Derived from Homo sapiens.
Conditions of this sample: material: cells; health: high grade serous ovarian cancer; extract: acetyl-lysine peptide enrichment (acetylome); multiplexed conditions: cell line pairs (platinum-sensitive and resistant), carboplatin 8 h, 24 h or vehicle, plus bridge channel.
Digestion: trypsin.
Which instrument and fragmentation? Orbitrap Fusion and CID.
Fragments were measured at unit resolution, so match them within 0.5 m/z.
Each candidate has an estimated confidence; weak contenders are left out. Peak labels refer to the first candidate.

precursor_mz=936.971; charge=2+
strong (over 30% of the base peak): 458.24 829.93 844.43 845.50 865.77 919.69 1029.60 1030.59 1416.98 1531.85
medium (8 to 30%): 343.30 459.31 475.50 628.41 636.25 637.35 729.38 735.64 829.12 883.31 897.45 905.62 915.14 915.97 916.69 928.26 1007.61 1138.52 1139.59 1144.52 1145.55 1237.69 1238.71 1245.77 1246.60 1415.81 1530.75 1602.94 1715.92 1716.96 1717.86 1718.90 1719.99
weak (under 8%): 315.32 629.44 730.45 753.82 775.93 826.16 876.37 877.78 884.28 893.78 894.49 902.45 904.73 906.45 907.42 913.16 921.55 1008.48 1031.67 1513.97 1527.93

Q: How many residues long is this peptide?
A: The peptide has 14 residues.

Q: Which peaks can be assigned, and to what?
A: 315.32 [a1+] | 343.30 [b1+] | 458.24 [b2+] | 459.31 [b2+ 13C] | 628.41 [b3+] | 636.25 [y6+] | 729.38 [b4+] | 735.64 [y7+] | 844.43 [b5+] | 845.50 [b5+ 13C] | 928.26 [precursor-H2O++] | 1007.61 [b6+] | 1008.48 [b6+ 13C] | 1029.60 [y9+] | 1030.59 [y9+ 13C] | 1138.52 [b7+] | 1139.59 [b7+ 13C] | 1144.52 [y10+] | 1237.69 [b8+] | 1245.77 [y11+] | 1415.81 [y12+] | 1527.93 [b11-NH3+] | 1530.75 [y13+]

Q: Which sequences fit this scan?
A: [+229.1629]-IDK[+42.0106]TDYMVGSYGPR
Match confidence: firm

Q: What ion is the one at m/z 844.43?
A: m/z 844.43 is labelled b5+, which refers to the first 5 residues (IDKTD), charge 1+.